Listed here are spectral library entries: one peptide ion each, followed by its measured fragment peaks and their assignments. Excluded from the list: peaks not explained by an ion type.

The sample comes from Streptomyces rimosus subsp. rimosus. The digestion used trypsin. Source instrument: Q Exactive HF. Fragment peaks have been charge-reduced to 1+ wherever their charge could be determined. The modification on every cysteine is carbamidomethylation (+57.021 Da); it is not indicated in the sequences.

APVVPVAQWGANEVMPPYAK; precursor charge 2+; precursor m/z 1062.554
BEGIN PEAKS
147.113, 5 [y1]
169.098, 22 [b2]
169.134, 16 [internal PV-CO]
197.129, 17 [internal PV]
218.150, 4 [y2]
240.170, 5 [a3]
250.155, 6 [b3-H2O]
268.166, 69 [b3]
296.197, 12 [internal PVV]
339.240, 21 [a4]
358.176, 4 [internal PPY]
367.234, 27 [b4]
393.249, 5 [internal PVVP]
396.226, 8 [internal PVAQ]
429.214, 5 [internal PPYA]
478.269, 6 [y4]
563.359, 3 [b6]
575.320, 100 [y5]
582.307, 7 [internal PVAQW]
706.363, 16 [y6]
762.450, 3 [b8]
805.425, 5 [y7]
934.484, 3 [y8]
1048.518, 6 [y9]
1119.555, 5 [y10]
1176.573, 19 [y11]
1362.641, 8 [y12]
1418.745, 3 [b14]
1473.687, 4 [y13-NH3]
1490.715, 7 [y13]
1561.740, 8 [y14]
1757.874, 78 [y16]
END PEAKS
Confidence in the match: 99%

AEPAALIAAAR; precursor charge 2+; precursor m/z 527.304
BEGIN PEAKS
158.093, 16 [y1-NH3]
173.093, 25 [a2]
175.120, 100 [y1]
201.087, 18 [b2]
388.232, 20 [y4]
501.317, 31 [y5]
614.400, 27 [y6]
685.441, 48 [y7]
756.474, 33 [y8]
853.527, 86 [y9]
965.550, 17 [y10-NH3]
END PEAKS
Confidence in the match: 99%

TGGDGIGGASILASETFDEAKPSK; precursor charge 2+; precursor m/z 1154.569
BEGIN PEAKS
234.145, 6 [y2]
313.187, 5 [y3-H2O]
331.128, 9 [b4]
331.199, 56 [y3]
370.137, 14 [b5-H2O]
388.147, 16 [b5]
459.295, 14 [y4]
473.237, 33 [a6]
483.222, 16 [b6-H2O]
501.233, 18 [b6]
530.330, 12 [y5]
540.243, 11 [b7-H2O]
597.259, 9 [b8-H2O]
658.317, 5 [a9]
659.376, 17 [y6]
668.300, 17 [b9-H2O]
686.311, 10 [b9]
755.330, 13 [b10-H2O]
773.344, 6 [b10]
774.403, 8 [y7]
868.419, 18 [b11-H2O]
886.428, 8 [b11]
921.469, 8 [y8]
981.503, 9 [b12-H2O]
999.515, 6 [b12]
1022.517, 19 [y9]
1052.543, 5 [b13-H2O]
1070.550, 4 [b13]
1151.556, 13 [y10]
1238.593, 52 [y11]
1291.623, 3 [y12-H2O]
1292.608, 6 [y12-NH3]
1309.631, 67 [y12]
1404.704, 5 [y13-H2O]
1422.714, 79 [y13]
1535.796, 26 [y14]
1622.829, 50 [y15]
1693.872, 17 [y16]
1750.887, 27 [y17]
1789.896, 9 [y18-H2O]
1807.910, 100 [y18]
1978.014, 11 [y20]
END PEAKS
Confidence in the match: 99%

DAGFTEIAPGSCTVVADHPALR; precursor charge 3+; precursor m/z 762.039
BEGIN PEAKS
157.134, 6 [internal IA-CO]
159.076, 6 [a2]
169.098, 5 [internal AP]
171.114, 4 [internal VA]
175.120, 11 [y1]
185.129, 5 [internal IA]
187.072, 12 [b2]
215.140, 3 [internal EI-CO]
231.097, 10 [internal TE]
243.134, 4 [internal EI]
244.094, 18 [b3]
344.183, 5 [internal TEI]
402.146, 3 [internal PGSC]
456.295, 17 [y4]
474.198, 5 [b5-H2O]
593.354, 42 [y5]
603.244, 7 [b6-H2O]
621.254, 4 [b6]
708.382, 9 [y6]
779.420, 23 [y7]
878.488, 30 [y8]
977.561, 11 [y9]
1078.604, 12 [y10]
1238.642, 11 [y11]
1325.673, 9 [y12]
1382.699, 14 [y13]
1461.734, 10 [y14-H2O]
1479.742, 100 [y14]
END PEAKS
Confidence in the match: 99%

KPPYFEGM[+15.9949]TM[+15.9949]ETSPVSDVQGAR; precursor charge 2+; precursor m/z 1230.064
BEGIN PEAKS
175.119, 16 [y1]
226.155, 7 [b2]
303.179, 5 [y3]
305.197, 6 [b3-H2O]
431.238, 4 [y4]
486.274, 4 [b4]
505.246, 5 [internal PPYF]
530.305, 34 [y5]
634.286, 5 [internal PPYFE]
645.338, 5 [y6]
732.365, 11 [y7]
762.384, 6 [b6]
928.490, 22 [y9]
1015.518, 7 [y10]
1116.573, 6 [y11]
1221.064, 8 [parent-H2O²⁺]
1245.612, 5 [y12]
1633.765, 8 [y16-CH4SO]
2233.997, 4 [y20]
2267.033, 100 [b21-H2O]
END PEAKS
Confidence in the match: 99%

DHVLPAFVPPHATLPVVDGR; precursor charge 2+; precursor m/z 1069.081
BEGIN PEAKS
175.119, 3 [y1]
232.141, 9 [y2]
253.094, 33 [b2]
316.166, 4 [internal PAF]
334.151, 4 [b3-H2O]
352.162, 66 [b3]
415.235, 3 [internal PAFV]
437.252, 3 [a4]
465.247, 29 [b4]
617.343, 2 [internal PPHATL]
633.339, 4 [b6]
642.362, 7 [y6]
752.413, 3 [a7]
780.406, 10 [b7]
851.485, 3 [a8]
856.493, 2 [y8]
879.475, 16 [b8]
927.533, 3 [y9]
1064.590, 3 [y10]
1161.641, 6 [y11]
1240.676, 6 [y12-H2O]
1258.694, 100 [y12]
1357.764, 10 [y13]
1504.829, 6 [y14]
1575.876, 4 [y15]
1655.895, 4 [y16-NH3]
1672.921, 87 [y16]
1786.007, 14 [y17]
1885.073, 3 [y18]
END PEAKS
Confidence in the match: 99%